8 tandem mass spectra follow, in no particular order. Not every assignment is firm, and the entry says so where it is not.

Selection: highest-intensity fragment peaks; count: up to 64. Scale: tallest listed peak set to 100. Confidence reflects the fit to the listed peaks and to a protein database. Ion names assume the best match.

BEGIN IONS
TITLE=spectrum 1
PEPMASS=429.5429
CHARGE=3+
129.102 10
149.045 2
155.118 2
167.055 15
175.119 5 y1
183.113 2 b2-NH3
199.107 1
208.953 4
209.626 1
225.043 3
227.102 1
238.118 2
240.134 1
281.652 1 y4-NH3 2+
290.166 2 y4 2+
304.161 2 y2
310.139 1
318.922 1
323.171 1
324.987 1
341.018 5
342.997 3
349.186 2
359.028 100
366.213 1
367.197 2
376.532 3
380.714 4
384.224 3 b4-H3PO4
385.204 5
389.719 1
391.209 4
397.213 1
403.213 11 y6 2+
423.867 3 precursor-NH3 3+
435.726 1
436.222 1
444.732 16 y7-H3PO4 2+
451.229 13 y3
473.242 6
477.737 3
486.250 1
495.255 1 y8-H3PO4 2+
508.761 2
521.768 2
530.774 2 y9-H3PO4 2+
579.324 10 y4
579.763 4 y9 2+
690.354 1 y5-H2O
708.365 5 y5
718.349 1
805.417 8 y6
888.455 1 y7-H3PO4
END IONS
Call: KATT(ph)PEKFER
Probability: 95%
Alternatives: none found

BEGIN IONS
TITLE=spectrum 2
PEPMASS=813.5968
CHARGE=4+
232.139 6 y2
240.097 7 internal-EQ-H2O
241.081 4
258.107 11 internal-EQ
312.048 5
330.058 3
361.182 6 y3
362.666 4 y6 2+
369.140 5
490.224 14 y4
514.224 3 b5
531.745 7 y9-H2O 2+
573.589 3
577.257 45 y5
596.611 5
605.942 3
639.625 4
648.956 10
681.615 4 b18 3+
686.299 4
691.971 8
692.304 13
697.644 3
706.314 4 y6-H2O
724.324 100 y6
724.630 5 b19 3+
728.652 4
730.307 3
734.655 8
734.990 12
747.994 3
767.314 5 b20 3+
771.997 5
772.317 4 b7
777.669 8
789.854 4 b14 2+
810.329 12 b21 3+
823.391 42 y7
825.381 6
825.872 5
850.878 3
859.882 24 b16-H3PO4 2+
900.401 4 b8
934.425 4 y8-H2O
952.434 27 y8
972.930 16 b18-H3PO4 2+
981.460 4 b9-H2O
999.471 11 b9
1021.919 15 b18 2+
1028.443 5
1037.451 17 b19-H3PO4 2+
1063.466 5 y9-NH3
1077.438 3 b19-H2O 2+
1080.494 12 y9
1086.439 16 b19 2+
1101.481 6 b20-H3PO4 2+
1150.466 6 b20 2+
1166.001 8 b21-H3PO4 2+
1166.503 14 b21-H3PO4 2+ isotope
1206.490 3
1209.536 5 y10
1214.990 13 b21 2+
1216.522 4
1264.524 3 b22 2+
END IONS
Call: TTSSHEEKVPSHEEAS(ph)PEEQEVFSEEGR
Probability: 99%
Alternatives: none found

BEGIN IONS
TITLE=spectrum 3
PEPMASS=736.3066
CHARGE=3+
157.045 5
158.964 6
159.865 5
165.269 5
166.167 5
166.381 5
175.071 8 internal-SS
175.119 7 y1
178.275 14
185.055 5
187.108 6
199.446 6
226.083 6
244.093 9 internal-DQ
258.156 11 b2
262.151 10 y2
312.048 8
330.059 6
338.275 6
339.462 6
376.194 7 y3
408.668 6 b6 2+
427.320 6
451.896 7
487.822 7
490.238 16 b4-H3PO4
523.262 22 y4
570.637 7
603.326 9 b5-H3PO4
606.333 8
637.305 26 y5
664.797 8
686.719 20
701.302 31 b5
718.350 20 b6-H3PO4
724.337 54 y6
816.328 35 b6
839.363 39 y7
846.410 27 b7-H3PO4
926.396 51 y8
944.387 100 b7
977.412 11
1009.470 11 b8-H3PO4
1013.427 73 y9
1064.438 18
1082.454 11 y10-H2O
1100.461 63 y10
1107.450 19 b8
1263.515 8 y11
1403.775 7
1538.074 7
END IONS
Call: RTS(ph)YIDQYSSSDSNFNSR
Probability: 90%
Alternatives: RT(ph)SYIDQYSSSDSNFNSR [10%]
The doubt is over which residue is modified.

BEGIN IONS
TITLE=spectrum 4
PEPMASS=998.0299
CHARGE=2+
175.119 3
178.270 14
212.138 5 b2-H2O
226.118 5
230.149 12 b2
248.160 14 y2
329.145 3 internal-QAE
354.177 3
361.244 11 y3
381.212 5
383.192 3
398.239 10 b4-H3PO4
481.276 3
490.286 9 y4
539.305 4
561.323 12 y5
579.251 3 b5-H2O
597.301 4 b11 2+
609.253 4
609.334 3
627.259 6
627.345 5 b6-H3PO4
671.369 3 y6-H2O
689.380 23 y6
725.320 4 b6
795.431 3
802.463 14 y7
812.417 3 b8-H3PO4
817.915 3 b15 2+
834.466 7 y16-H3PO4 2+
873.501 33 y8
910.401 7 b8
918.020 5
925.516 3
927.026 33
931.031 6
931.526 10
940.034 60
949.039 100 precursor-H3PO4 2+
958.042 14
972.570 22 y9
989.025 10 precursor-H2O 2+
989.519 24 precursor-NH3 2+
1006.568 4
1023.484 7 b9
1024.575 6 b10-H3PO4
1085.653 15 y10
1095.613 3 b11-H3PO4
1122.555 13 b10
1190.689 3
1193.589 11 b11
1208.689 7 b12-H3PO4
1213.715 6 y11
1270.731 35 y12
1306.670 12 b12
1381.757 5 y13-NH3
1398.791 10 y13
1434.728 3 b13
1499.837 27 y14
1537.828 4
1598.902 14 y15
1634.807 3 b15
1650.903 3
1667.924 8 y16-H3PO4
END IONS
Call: KTS(ph)VTQGQLVAIQAELTK
Probability: 85%
Alternatives: KT(ph)SVTQGQLVAIQAELTK [15%]
The doubt is over which residue is modified.

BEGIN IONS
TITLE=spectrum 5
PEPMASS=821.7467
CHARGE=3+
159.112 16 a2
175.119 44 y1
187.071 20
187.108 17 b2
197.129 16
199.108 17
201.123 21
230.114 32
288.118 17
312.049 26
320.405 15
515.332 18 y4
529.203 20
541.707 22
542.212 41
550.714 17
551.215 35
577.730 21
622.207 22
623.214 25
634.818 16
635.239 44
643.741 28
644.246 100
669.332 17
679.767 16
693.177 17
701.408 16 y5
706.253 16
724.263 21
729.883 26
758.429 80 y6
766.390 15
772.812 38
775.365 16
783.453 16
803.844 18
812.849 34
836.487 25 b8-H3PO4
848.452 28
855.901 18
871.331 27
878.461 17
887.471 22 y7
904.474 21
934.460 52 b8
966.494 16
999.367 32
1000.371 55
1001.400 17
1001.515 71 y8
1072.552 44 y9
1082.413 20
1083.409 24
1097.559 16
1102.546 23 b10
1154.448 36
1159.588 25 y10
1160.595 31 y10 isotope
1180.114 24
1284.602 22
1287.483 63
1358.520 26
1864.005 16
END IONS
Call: SVS(ph)PIKEIPATTSANEGWNILR
Probability: 95%
Alternatives: none found

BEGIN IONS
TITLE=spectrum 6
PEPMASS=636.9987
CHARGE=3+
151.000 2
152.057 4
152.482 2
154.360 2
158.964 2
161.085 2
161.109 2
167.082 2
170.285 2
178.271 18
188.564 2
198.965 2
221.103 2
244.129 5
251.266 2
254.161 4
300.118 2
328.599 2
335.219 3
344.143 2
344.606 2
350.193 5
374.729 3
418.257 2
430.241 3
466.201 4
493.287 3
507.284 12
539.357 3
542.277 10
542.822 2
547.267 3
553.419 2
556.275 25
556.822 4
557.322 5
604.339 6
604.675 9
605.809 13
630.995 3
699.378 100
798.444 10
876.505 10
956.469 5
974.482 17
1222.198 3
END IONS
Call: none found

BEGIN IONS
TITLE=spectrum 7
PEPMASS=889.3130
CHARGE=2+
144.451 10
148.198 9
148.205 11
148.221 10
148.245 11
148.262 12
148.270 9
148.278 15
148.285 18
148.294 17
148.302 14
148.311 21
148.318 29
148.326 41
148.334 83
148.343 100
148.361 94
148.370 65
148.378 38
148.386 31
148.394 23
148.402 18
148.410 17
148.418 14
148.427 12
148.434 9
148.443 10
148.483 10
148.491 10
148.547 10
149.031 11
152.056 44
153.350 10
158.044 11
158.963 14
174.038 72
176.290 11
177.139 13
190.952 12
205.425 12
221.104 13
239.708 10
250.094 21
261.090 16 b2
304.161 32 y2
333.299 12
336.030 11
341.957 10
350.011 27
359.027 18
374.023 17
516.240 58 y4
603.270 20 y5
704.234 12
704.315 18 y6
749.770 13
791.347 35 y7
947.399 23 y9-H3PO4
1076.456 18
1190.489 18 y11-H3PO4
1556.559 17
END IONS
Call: MEGGDNES(ph)SSTSPDER
Probability: 55%
Alternatives: MEGGDNESS(ph)STSPDER [40%]
The doubt is over which residue is modified.

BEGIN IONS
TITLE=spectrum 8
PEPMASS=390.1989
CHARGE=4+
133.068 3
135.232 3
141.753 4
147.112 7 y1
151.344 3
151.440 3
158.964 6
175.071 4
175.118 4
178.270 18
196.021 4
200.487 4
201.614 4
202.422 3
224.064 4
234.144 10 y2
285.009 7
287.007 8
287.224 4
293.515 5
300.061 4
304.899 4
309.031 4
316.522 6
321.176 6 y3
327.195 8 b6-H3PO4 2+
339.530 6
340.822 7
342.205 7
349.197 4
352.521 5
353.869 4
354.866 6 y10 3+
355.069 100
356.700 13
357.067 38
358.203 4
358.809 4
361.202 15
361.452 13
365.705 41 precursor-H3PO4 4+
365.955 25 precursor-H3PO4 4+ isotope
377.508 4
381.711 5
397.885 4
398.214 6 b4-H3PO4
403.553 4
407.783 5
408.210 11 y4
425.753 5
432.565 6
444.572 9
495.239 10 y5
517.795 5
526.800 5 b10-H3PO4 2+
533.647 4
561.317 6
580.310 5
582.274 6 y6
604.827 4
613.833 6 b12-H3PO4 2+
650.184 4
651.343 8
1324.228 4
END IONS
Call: RTAS(ph)VRKPSSSSSK
Probability: 55%
Alternatives: RT(ph)ASVRKPSSSSSK [40%]
The doubt is over which residue is modified.

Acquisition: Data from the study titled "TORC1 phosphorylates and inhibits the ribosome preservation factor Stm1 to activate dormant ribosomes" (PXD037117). Species in the dataset: Saccharomyces cerevisiae and Homo sapiens. Instrument for these spectra: Orbitrap Fusion Lumos.